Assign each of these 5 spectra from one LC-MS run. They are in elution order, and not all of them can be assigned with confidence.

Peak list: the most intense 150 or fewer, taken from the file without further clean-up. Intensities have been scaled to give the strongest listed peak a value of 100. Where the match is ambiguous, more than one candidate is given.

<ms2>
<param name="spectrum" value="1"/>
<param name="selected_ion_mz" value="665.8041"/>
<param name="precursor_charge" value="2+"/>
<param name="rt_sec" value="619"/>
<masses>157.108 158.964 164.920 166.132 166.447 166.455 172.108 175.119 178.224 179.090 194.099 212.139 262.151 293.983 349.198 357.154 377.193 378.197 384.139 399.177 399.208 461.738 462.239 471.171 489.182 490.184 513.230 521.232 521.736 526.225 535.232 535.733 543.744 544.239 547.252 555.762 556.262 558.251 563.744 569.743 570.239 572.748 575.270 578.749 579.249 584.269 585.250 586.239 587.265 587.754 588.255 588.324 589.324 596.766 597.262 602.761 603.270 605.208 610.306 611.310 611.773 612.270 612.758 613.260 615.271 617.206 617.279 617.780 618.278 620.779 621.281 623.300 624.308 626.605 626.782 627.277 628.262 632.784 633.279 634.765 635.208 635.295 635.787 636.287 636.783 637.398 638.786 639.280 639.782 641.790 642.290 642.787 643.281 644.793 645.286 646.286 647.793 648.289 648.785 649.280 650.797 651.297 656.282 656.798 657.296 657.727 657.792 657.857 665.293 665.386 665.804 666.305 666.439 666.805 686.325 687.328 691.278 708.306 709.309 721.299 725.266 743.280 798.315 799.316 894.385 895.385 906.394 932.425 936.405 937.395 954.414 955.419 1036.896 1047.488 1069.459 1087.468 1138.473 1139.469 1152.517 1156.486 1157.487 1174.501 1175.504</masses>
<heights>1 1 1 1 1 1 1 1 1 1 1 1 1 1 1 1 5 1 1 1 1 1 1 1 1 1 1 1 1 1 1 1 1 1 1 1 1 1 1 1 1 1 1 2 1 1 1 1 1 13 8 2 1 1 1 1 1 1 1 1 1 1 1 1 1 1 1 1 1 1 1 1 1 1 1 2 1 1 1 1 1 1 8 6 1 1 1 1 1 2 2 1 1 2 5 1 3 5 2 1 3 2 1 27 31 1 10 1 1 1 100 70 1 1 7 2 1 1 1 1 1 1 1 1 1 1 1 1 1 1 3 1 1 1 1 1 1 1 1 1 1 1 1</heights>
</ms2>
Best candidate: YGRPPDSHHSR with a sodium ion in place of a proton (+21.982 Da) (unlocalised) (confidence 60%) or anything else (confidence 40%)
What each peak is: y1 = 175.12; y2 = 262.15; y3 = 399.21; y5 = 623.30; y8 = 954.41; y9++ = 555.76; y10++ = 584.27; b3 = 377.19; b6 = 708.31; b9 = 1069.46; b9++ = 535.23; b10 = 1156.49; b10++ = 578.75; y1-H2O = 157.11; y6-NH3 = 743.28; y8-H2O = 936.41; y8-NH3 = 937.40; y9-NH3++ = 547.25; y10-H2O++ = 575.27; b6-NH3 = 691.28; b9-H2O++ = 526.23; b10-H2O = 1138.47; b10-H2O++ = 569.74; a3 = 349.20; precursor-H2O++ = 656.80; precursor-NH3++ = 657.30; precursor++ = 665.80; b3 isotope = 378.20; b9++ isotope = 535.73; y9++ isotope = 556.26; b10++ isotope = 579.25; y5 isotope = 624.31; precursor-NH3++ isotope = 657.79; precursor++ isotope = 666.31; precursor++ 2nd isotope = 666.81; b6 isotope = 709.31; y8 isotope = 955.42; b10-H2O isotope = 1139.47; b10 isotope = 1157.49

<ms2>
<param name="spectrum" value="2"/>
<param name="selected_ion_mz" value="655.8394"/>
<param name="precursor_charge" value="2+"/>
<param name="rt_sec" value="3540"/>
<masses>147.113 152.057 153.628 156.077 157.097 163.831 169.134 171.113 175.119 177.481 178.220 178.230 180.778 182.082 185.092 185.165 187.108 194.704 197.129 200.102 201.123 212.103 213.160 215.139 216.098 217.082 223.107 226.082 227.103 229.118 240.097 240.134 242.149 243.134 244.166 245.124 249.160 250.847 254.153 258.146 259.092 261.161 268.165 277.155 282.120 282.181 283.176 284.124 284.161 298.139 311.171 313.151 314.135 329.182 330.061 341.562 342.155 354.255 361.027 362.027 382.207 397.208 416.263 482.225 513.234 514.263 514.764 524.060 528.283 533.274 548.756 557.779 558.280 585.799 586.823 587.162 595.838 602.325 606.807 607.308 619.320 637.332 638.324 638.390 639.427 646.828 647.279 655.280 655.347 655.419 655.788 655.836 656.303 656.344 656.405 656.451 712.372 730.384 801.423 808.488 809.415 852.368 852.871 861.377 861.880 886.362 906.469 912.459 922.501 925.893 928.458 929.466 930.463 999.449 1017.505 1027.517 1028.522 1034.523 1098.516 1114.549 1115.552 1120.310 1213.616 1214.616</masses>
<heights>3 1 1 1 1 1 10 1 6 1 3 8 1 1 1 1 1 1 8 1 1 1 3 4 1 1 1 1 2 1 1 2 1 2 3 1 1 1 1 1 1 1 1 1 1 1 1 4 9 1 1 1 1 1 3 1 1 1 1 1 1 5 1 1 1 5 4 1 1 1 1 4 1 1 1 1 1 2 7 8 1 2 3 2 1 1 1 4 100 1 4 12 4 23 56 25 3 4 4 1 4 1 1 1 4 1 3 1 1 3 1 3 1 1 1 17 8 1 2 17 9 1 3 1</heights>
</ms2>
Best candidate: PVSPEAQADLQR (confidence 99%)
Protein's organism: Mus musculus
Order taken from the database: P4-E5, A8-D9, L10-Q11
What each peak is: y1 = 175.12; y3 = 416.26; y5 = 602.33; y6 = 730.38; y7 = 801.42; y9 = 1027.52; y9++ = 514.26; y10 = 1114.55; y10++ = 557.78; y11 = 1213.62; y11++ = 607.31; b2 = 197.13; b3 = 284.16; y6-H2O = 712.37; y8-H2O = 912.46; a2 = 169.13; precursor-H2O++ = 646.83; precursor++ = 655.84; SP-CO internal = 157.10; SP internal = 185.09; VS internal = 187.11; AQ internal = 200.10; DL-CO internal = 201.12; PE internal = 227.10; DL internal = 229.12; LQ internal = 242.15; PEA internal = 298.14; SPE internal = 314.14; y9++ isotope = 514.76; y10++ isotope = 558.28; y9 isotope = 1028.52; y10 isotope = 1115.55; y11 isotope = 1214.62

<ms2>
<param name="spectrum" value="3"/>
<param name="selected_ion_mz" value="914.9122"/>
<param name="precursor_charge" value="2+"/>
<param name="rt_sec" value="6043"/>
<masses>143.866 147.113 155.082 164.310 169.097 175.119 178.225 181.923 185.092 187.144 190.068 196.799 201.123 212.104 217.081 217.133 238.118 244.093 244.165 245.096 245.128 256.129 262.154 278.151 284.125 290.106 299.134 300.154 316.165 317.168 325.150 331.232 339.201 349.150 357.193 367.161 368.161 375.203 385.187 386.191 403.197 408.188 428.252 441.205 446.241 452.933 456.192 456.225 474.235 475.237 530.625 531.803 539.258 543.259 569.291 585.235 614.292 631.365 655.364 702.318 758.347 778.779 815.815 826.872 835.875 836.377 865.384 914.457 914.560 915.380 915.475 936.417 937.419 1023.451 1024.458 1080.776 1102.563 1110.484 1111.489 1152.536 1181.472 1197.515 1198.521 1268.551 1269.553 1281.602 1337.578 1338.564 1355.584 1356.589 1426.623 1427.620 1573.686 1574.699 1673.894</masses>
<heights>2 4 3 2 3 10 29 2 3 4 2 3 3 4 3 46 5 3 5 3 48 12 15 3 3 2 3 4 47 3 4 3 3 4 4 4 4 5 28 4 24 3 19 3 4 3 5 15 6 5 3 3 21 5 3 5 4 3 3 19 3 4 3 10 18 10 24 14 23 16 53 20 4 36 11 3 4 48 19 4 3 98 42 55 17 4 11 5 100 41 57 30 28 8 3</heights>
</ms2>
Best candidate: SAPFASASSSAYYGGYSR (confidence 99%)
Protein's organism: Mus musculus
Order taken from the database: S1-A2, G14-Y16
What each peak is: y1 = 175.12; y2 = 262.15; y5 = 539.26; y6 = 702.32; y7 = 865.38; y8 = 936.42; y9 = 1023.45; y10 = 1110.48; y11 = 1197.52; y12 = 1268.55; y13 = 1355.58; y14 = 1426.62; y15 = 1573.69; y16++ = 835.88; b3 = 256.13; b4 = 403.20; b5 = 474.24; y3-NH3 = 408.19; y13-H2O = 1337.58; y13-NH3 = 1338.56; y16-H2O++ = 826.87; b3-H2O = 238.12; b4-H2O = 385.19; b5-H2O = 456.23; b6-H2O = 543.26; b7-H2O = 614.29; a4 = 375.20; a5 = 446.24; AP internal = 169.10; PF-CO internal = 217.13; PF internal = 245.13; APF internal = 316.17; APF internal isotope = 317.17; b4-H2O isotope = 386.19; y16++ isotope = 836.38; y8 isotope = 937.42; y9 isotope = 1024.46; y10 isotope = 1111.49; y11 isotope = 1198.52; y12 isotope = 1269.55; y13 isotope = 1356.59; y14 isotope = 1427.62; y15 isotope = 1574.70

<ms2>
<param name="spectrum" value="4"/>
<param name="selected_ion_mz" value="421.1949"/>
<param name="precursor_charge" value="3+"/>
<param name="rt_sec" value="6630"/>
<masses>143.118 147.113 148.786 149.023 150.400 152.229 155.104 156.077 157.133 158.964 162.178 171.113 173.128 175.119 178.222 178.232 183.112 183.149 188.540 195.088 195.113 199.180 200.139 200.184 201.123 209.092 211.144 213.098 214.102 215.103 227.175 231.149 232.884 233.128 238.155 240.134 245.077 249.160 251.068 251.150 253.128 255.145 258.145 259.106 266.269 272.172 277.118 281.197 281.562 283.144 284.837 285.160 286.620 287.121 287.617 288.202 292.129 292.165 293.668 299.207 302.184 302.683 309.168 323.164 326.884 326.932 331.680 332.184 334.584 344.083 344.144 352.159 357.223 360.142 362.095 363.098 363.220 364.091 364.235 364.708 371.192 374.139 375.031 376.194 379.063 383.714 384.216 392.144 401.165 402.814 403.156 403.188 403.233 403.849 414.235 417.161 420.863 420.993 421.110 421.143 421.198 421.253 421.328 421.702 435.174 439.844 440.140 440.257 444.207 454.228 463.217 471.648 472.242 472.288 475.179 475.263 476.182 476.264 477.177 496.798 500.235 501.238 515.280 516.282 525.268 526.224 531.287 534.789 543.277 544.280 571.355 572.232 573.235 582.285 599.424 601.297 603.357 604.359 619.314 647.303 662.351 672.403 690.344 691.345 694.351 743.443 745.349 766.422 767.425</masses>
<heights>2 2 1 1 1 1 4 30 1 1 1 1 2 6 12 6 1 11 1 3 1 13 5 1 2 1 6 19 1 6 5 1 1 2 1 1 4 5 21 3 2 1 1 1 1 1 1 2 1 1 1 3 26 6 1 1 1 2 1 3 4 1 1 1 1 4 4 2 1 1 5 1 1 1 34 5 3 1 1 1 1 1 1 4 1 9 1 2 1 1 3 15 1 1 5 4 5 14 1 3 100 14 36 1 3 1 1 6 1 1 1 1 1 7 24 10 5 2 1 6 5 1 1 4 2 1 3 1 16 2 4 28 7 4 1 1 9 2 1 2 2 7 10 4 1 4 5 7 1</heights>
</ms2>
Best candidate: AKVDEFPLC[Methylthio]GH (confidence 99%)
Order taken from the database: A1-K2
What each peak is: y1 = 156.08; y2 = 213.10; y3 = 362.10; y4 = 475.18; y5 = 572.23; y5++ = 286.62; b2 = 200.14; b3 = 299.21; b4 = 414.24; b5 = 543.28; b6 = 690.34; y2-H2O = 195.09; y3-H2O = 344.08; b2-NH3 = 183.11; b3-H2O = 281.20; b5-H2O = 525.27; a5 = 515.28; a6 = 662.35; VDE internal = 344.14; PLC[Methylthio] internal = 360.14; DEF internal = 392.14; PLC[Methylthio]G internal = 417.16; KVDE internal = 472.24; y2 isotope = 214.10; y5++ isotope = 287.12; y3 isotope = 363.10; y4 isotope = 476.18; b5 isotope = 544.28; y5 isotope = 573.24; b6 isotope = 691.35

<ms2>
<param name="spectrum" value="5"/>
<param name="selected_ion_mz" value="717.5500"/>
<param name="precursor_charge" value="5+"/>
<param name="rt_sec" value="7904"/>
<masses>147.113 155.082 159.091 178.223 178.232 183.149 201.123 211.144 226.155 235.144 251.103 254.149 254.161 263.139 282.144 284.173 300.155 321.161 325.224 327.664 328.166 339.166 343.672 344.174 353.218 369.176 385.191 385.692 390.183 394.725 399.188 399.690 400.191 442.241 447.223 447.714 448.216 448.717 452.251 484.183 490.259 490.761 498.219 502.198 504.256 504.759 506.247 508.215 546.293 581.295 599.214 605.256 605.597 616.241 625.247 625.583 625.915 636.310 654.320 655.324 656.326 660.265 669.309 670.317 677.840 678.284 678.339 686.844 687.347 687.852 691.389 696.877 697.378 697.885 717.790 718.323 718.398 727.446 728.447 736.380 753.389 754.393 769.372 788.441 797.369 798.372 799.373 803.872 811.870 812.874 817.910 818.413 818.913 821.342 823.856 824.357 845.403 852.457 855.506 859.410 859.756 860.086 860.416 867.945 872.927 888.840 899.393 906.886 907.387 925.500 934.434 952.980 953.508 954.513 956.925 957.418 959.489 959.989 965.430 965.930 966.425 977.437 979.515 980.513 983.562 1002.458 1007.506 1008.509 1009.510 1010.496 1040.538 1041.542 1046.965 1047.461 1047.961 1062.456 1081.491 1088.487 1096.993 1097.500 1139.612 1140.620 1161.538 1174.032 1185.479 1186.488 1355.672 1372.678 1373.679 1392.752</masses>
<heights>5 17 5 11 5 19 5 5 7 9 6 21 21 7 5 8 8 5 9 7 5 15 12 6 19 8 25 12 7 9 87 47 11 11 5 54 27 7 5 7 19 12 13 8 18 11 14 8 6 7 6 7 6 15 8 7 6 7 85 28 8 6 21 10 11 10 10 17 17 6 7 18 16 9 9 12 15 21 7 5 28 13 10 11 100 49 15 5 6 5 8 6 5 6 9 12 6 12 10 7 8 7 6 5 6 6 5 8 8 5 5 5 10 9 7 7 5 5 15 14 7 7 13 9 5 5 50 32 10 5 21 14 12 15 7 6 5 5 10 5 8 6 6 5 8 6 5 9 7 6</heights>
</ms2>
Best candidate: RPHDYQPLPGMSENPSVYVPGVVSTVVPDSAHK and an aluminium ion in place of three protons (+23.958 Da), position not fixed by the fragments (confidence 90%)
Protein's organism: Mus musculus
What each peak is: y1 = 147.11; y2 = 284.17; y4 = 442.24; y6 = 654.32; y6++ = 327.66; y7 = 753.39; y8 = 852.46; y9 = 953.51; y10 = 1040.54; y11 = 1139.61; y14 = 1392.75; y14++ = 696.88; b2 = 254.16; b4 = 506.25; b5 = 669.31; b6 = 797.37; b6++ = 399.19; b7++ = 447.71; b8 = 1007.51; b8++ = 504.26; b10++ = 581.30; b14++ = 823.86; b17++ = 965.43; b18++ = 1046.97; y6-H2O = 636.31; b6-H2O++ = 390.18; b16-H2O++ = 906.89; a6 = 769.37; a8 = 979.52; PG internal = 155.08; PL-CO internal = 183.15; TV internal = 201.12; PL internal = 211.14; VY-CO internal = 235.14; VPG internal = 254.15; VY internal = 263.14; VPGV internal = 353.22; PSVY internal = 447.22; PDSAH internal = 508.22; PSVYV internal = 546.29; y6++ isotope = 328.17; b6++ isotope = 399.69; b6++ 2nd isotope = 400.19; b7++ isotope = 448.22; b7++ 2nd isotope = 448.72; b8++ isotope = 504.76; y6 isotope = 655.32; y6 2nd isotope = 656.33; b5 isotope = 670.32; y14++ isotope = 697.38; y14++ 2nd isotope = 697.89; y7 isotope = 754.39; b6 isotope = 798.37; b6 2nd isotope = 799.37; b14++ isotope = 824.36; b16-H2O++ isotope = 907.39; y9 isotope = 954.51; b17++ isotope = 965.93; b17++ 2nd isotope = 966.43; a8 isotope = 980.51; b8 isotope = 1008.51; b8 2nd isotope = 1009.51; y10 isotope = 1041.54; b18++ isotope = 1047.46; b18++ 2nd isotope = 1047.96; y11 isotope = 1140.62

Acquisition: Sample source (organism): Mus musculus. Conditions of this sample: strain: TSGFP trophoblast stem cell line; material: trophoblast stem cells; genotype: Tbl1x-3xFlag overexpression; treatment: PD0325901; dose: 3 µM; extract: anti-FLAG co-immunoprecipitation of nuclear extract, on-bead digest; method: Orbitrap Fusion Lumos. Proteins were digested with trypsin. Fragmented by HCD.